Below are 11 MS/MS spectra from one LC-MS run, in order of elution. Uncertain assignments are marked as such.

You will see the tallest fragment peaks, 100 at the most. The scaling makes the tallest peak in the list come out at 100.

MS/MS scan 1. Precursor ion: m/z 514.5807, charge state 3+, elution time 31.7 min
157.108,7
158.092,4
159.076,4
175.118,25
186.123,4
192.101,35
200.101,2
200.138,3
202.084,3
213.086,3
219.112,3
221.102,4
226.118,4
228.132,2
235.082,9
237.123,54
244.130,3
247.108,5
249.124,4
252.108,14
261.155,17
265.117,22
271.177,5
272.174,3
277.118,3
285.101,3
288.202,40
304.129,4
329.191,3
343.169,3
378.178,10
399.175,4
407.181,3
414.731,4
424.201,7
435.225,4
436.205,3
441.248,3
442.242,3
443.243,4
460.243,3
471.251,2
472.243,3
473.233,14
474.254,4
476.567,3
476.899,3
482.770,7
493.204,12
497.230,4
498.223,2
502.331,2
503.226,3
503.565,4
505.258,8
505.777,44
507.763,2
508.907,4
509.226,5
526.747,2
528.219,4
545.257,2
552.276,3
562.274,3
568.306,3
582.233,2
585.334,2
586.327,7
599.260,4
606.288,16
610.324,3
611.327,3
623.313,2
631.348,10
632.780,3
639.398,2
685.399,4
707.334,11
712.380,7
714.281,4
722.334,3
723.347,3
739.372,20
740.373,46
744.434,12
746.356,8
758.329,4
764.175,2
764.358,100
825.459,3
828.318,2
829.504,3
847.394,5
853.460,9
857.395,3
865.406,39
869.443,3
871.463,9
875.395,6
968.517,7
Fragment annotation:
261.16,y(2)+
473.23,y(4)+
237.12,y(4)++
586.33,y(5)+
414.73,y(8)++
472.24,y(9)++
507.76,y(10)++
476.57,y(13)+++
252.11,b(2)+
399.18,b(3)+
528.22,b(4)+
599.26,b(5)+
714.28,b(6)+
828.32,b(8)+
244.13,y(2)-NH3+
568.31,y(5)-H2O+
235.08,b(2)-NH3+
582.23,b(5)-NH3+
526.75,b(10)-NH3++
632.78,b(12)-NH3++
508.91,precursor-NH3+++
476.90,y(13)+++ isotope
Match: NHFEAN[+0.9840]GGKLPDNK 0.99
Formula: C66H100N20O23
Error: -4.4 ppm

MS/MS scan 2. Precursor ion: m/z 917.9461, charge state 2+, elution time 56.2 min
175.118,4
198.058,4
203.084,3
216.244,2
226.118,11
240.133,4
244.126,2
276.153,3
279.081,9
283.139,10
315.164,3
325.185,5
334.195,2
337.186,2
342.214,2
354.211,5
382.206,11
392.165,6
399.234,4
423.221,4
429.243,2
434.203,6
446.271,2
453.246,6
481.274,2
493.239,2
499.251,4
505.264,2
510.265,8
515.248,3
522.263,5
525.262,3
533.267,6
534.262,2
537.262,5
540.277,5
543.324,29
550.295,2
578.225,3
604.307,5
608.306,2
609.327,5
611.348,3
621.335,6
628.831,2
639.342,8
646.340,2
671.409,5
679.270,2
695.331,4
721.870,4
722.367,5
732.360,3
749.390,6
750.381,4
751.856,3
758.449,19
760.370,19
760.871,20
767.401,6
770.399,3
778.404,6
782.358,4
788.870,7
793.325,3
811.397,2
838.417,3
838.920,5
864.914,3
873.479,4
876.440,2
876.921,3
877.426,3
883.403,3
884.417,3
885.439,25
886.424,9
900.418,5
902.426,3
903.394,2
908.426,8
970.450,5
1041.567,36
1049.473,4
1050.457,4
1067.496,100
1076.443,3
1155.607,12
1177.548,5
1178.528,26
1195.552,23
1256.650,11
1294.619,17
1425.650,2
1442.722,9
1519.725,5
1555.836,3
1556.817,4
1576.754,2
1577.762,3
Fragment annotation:
276.15,y(2)+
423.22,y(3)+
537.26,y(4)+
608.31,y(5)+
695.33,y(6)+
782.36,y(7)+
883.40,y(8)+
970.45,y(9)+
1067.50,y(10)+
1195.55,y(11)+
1294.62,y(12)+
1519.73,y(14)+
760.37,y(14)++
1576.75,y(15)+
788.87,y(15)++
838.42,y(16)++
315.16,b(4)+
540.28,b(6)+
639.34,b(7)+
767.40,b(8)+
1049.47,y(10)-H2O+
1050.46,y(10)-NH3+
1177.55,y(11)-H2O+
1178.53,y(11)-NH3+
751.86,y(14)-NH3++
240.13,b(3)-H2O+
522.26,b(6)-H2O+
621.34,b(7)-H2O+
749.39,b(8)-H2O+
750.38,b(8)-NH3+
611.35,a(7)+
226.12,internal-PQ
244.13,internal-SVG
283.14,internal-GPQ
325.19,internal-PQV
382.21,internal-VGPQ
453.25,internal-PQVQ
550.30,internal-PQVQP
760.87,y(14)++ isotope
838.92,y(16)++ isotope
1577.76,y(15)+ isotope
Match: ASVGPQVQPSTSSANFEK via the M+1 peak 0.90
Formula: C78H124N22O29

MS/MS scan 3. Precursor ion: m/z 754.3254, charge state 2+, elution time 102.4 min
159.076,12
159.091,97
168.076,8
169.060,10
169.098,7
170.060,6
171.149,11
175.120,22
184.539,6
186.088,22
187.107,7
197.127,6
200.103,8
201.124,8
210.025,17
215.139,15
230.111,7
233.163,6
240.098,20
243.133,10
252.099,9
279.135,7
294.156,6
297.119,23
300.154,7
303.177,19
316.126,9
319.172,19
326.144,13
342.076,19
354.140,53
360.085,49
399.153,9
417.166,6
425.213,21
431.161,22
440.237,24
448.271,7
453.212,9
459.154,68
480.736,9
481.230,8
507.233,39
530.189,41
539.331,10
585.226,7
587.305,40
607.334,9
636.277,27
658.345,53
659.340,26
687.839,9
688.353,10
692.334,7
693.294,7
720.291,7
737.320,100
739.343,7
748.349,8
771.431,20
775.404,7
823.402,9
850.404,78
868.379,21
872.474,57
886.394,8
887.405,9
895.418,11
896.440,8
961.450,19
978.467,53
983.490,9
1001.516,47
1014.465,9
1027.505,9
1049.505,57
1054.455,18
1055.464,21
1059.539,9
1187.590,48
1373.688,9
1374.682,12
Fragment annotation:
175.12,y(1)+
319.17,y(3)+
507.23,y(5)+
636.28,y(6)+
737.32,y(7)+
850.40,y(8)+
978.47,y(9)+
1049.51,y(10)+
360.09,b(3)+
459.15,b(4)+
530.19,b(5)+
720.29,y(7)-NH3+
961.45,y(9)-NH3+
480.74,y(9)-H2O++
481.23,y(9)-NH3++
342.08,b(3)-H2O+
431.16,a(4)+
300.15,internal-EVA
Match: C[+39.9949]SEVAQLTEGMSGR 0.70

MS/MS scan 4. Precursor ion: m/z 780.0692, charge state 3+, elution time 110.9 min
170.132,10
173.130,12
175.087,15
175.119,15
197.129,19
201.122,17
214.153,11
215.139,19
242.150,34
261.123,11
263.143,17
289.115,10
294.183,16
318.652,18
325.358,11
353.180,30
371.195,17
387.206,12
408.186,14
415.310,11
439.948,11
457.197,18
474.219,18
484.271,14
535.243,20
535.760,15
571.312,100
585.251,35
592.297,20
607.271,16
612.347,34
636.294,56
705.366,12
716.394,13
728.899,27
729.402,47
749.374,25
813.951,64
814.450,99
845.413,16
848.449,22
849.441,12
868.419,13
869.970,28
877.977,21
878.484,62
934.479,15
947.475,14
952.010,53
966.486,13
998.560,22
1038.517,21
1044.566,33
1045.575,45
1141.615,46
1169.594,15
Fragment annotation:
175.12,y(1)+
636.29,y(5)+
318.65,y(5)++
749.37,y(6)+
848.45,y(7)+
1044.57,y(9)+
1141.62,y(10)+
571.31,y(10)++
371.20,b(3)+
484.27,b(4)+
612.35,b(5)+
353.18,b(3)-H2O+
215.14,a(2)+
294.18,internal-PPV
585.25,internal-PTEEQ
1045.58,y(9)+ isotope
Match: ELQLQPTEEQPPVVLPGFC[+57.0215]R via the M+1 peak 0.90
Formula: C104H165N27O32S

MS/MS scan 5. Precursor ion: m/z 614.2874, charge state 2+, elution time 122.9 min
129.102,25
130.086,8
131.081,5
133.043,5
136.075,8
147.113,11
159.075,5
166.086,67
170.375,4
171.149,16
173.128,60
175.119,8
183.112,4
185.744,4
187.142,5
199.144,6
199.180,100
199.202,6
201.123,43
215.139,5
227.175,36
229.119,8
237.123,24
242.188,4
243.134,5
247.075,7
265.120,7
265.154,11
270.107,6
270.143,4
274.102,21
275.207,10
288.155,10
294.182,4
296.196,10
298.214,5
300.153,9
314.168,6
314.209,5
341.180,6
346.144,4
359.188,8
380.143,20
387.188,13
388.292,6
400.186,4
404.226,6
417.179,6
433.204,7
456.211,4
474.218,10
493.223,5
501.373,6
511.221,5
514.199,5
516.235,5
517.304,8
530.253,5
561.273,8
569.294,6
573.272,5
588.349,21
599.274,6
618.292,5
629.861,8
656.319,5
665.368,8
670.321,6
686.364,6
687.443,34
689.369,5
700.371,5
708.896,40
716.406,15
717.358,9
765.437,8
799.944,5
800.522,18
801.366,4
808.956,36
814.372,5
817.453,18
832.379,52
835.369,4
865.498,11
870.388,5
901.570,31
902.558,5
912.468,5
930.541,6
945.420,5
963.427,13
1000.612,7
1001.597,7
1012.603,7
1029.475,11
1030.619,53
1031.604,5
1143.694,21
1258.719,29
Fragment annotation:
166.09,y(1)+
265.15,y(2)+
511.22,y(4)+
433.20,b(4)+
561.27,b(5)+
618.29,b(6)+
717.36,b(7)+
832.38,b(8)+
963.43,b(9)+
814.37,b(8)-H2O+
945.42,b(9)-H2O+
Match: FGVEQGVDMVF 0.90
Formula: C56H82N12O17S
Error: -3.2 ppm

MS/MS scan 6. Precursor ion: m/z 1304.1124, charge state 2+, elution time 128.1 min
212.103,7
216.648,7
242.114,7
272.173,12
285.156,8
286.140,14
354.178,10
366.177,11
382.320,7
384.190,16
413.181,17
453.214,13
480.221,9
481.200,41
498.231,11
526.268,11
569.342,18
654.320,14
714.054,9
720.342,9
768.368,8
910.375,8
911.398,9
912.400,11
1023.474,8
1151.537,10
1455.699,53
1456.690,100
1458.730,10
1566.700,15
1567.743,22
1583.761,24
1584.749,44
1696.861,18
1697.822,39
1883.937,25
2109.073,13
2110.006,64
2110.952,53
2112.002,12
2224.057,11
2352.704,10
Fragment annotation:
1455.70,y(12)+
1584.75,y(13)+
1697.82,y(14)+
1883.94,y(15)+
2110.01,y(17)+
2224.06,y(18)+
242.11,b(3)+
384.19,b(5)+
498.23,b(6)+
1023.47,b(10)+
1566.70,y(13)-H2O+
366.18,b(5)-H2O+
480.22,b(6)-H2O+
481.20,b(6)-NH3+
212.10,internal-NP
286.14,internal-GDL
354.18,internal-PAAN
413.18,internal-PEW
526.27,internal-PEWI
Match: SGPAANPEWIQ[+0.9840]PFSYLEC[+57.0215]GDLVR 0.30

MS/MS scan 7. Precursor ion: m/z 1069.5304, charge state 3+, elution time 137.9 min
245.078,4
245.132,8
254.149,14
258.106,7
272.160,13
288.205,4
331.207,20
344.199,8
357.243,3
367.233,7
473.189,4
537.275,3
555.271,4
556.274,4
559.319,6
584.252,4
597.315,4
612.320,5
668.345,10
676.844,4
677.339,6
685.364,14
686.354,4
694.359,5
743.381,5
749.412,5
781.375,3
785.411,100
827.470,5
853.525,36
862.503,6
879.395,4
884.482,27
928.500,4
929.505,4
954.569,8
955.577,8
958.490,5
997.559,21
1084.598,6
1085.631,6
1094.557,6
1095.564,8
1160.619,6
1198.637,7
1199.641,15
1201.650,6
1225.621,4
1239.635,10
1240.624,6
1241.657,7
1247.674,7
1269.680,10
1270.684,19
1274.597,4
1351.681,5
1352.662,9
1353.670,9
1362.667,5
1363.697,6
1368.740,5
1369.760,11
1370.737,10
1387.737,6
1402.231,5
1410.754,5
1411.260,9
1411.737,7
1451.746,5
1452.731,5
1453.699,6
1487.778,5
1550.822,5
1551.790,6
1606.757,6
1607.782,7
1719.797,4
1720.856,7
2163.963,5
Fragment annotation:
331.21,y(3)+
559.32,y(5)+
785.41,y(7)+
884.48,y(8)+
997.56,y(9)+
1160.62,y(10)+
1247.67,y(11)+
1362.67,y(12)+
1606.76,y(14)+
1353.67,y(24)++
245.13,b(2)+
344.20,b(3)+
686.35,b(7)+
1240.62,b(12)+
1095.56,y(19)-NH3++
597.32,b(6)-H2O+
668.35,b(7)-H2O+
1094.56,b(11)-H2O+
473.19,internal-LDED
Match: LMVVGN[+0.9840]APESIQFVLDEDSYLVPELDGVR via the M+1 peak 0.60 / LMVVGNAPESIQFVLDEDSYLVPELDGVR via the M+2 peak 0.15 / LMVVGNAPESIQ[+0.9840]FVLDEDSYLVPELDGVR via the M+1 peak 0.15
The 1 Da shift has two readings: isotope or deamidation.
Protein match: Vacuolar protein sorting-associated protein 16 homolog (Vps16, G3H445)

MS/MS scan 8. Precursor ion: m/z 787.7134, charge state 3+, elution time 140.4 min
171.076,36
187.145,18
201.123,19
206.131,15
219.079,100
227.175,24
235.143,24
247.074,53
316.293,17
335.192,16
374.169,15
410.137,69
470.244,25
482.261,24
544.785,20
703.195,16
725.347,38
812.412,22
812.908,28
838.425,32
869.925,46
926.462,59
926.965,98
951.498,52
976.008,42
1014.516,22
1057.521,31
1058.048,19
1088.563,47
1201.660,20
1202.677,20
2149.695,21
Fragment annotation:
335.19,y(3)+
482.26,y(4)+
725.35,y(6)+
838.43,y(7)+
951.50,y(8)+
1088.56,y(9)+
544.79,y(9)++
1201.66,y(10)+
812.41,y(13)++
869.93,y(14)++
926.46,y(15)++
976.01,y(16)++
1057.52,y(17)++
247.07,b(2)+
410.14,b(3)+
219.08,a(2)+
227.18,internal-LI
812.91,y(13)++ isotope
926.97,y(15)++ isotope
Match: DMYVIDQYMLHLIQDFSTK via the M+1 peak 0.99
Formula: C107H162N24O32S2

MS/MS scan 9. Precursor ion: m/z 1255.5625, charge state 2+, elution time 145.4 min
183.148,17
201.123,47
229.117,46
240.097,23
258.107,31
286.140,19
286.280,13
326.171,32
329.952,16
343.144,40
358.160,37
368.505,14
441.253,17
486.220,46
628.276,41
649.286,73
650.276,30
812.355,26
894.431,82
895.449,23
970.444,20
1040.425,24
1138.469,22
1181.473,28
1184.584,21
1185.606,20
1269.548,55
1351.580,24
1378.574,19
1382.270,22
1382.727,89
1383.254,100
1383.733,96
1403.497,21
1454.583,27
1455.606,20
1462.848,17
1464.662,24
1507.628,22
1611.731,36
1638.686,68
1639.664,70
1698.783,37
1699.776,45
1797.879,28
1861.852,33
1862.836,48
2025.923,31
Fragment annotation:
1269.55,y(11)+
1611.73,y(14)+
1698.78,y(15)+
1861.85,y(16)+
229.12,b(2)+
358.16,b(3)+
486.22,b(4)+
649.29,b(5)+
812.36,b(6)+
1378.57,b(11)+
1507.63,b(12)+
1638.69,b(13)+
201.12,a(2)+
286.14,internal-VAD
343.14,internal-PMN
628.28,internal-PMNVAD
1699.78,y(15)+ isotope
Match: DIEQYYSTQIDEMPMNVADLI, carrying a sodium ion in place of a proton (+21.982 Da) at an undetermined site 0.90

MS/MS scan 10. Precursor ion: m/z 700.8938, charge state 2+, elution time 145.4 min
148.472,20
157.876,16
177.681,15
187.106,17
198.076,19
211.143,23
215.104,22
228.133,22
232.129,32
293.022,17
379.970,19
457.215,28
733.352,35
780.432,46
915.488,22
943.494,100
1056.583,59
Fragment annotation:
232.13,y(2)+
211.14,b(2)+
780.43,b(7)+
943.49,b(8)+
1056.58,b(9)+
215.10,y(2)-NH3+
228.13,internal-LN
Match: IPIPLMDYILNV 0.90
Formula: C67H109N13O17S
Error: -3.9 ppm

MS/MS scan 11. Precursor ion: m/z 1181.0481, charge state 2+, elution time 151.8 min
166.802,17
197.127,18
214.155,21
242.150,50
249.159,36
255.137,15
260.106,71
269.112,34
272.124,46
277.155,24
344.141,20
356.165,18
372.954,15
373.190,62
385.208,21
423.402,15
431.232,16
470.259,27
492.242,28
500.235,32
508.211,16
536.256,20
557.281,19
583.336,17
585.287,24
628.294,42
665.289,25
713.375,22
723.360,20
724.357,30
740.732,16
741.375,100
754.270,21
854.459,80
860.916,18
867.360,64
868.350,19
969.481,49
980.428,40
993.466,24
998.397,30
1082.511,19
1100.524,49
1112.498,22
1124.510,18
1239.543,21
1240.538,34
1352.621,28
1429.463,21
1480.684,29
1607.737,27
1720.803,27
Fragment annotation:
269.11,y(2)+
272.12,b(3)+
385.21,b(4)+
500.24,b(5)+
628.29,b(6)+
741.38,b(7)+
854.46,b(8)+
969.48,b(9)+
1100.52,b(10)+
1607.74,b(14)+
1720.80,b(15)+
492.24,y(4)-H2O+
993.47,y(8)-H2O+
723.36,b(7)-H2O+
724.36,b(7)-NH3+
1082.51,b(10)-H2O+
373.19,internal-QLM
470.26,internal-LDQL
536.26,internal-MQLY
Match: GVDLDQLLDMSYEQLMQLYS 0.99
Formula: C103H161N23O36S2
Error: -4.2 ppm

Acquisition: Biological source: Cricetulus griseus. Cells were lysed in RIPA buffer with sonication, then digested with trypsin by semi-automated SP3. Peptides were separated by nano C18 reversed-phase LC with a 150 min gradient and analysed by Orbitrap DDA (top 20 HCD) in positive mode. The sample: strain: CHO-K1 (monoclonal antibody producing); material: cells; medium: SFM-II; treatment: temperature shift to 31 °C. The protein sample was treated with trypsin for digestion. Which instrument and fragmentation? Orbitrap Eclipse and HCD.